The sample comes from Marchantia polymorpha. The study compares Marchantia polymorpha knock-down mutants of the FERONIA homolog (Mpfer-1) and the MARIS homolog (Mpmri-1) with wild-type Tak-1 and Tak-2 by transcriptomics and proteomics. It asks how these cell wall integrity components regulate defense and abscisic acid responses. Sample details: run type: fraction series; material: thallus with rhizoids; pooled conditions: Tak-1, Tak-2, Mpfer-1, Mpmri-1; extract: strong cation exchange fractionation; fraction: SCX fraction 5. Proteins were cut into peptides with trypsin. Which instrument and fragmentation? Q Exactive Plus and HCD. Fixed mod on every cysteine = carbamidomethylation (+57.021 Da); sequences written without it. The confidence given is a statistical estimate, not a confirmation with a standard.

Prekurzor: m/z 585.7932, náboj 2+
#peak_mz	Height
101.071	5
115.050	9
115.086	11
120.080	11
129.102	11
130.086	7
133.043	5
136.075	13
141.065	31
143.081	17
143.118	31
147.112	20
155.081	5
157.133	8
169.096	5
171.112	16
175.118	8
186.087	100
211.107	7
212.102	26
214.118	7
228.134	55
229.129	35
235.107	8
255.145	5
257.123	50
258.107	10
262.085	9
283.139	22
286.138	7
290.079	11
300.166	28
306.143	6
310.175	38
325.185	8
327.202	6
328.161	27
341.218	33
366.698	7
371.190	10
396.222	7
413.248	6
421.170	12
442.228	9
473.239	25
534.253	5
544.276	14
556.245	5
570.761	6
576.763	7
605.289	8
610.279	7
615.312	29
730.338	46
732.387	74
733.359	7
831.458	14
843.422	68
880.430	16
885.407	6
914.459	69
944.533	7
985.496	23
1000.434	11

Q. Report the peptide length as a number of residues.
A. 12 residues.

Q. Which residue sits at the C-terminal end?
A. K, lysine.

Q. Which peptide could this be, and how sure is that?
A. GGAAALDAAYYK
Est. probability: 99%

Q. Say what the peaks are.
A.
- b3, 186.087
- y8, 914.459
- y7, 843.422
- b4, 257.123
- y6, 730.338
- y2, 310.175
- a4, 229.129
- y5, 615.312
- a5, 300.166
- b5, 328.161
- y3, 473.239
- y9, 985.496
- y1, 147.112
- internal-AA, 143.081
- y4, 544.276
- imm(Y), 136.075
- internal-DAAY, 421.170
- y1-H2O, 129.102
- internal-AA-CO, 115.086
- internal-AALD, 371.190
- internal-DAA, 258.107
- b2, 115.050
- internal-AY, 235.107
- internal-AAA, 214.118
- y1-NH3, 130.086
- internal-AAY, 306.143
- internal-AAAL, 327.202
Probable second peptide in the scan: GLDFQNGEYK [z=2] - b2 171.112, b3 286.138, y5 610.279, y7 885.407, y8 1000.434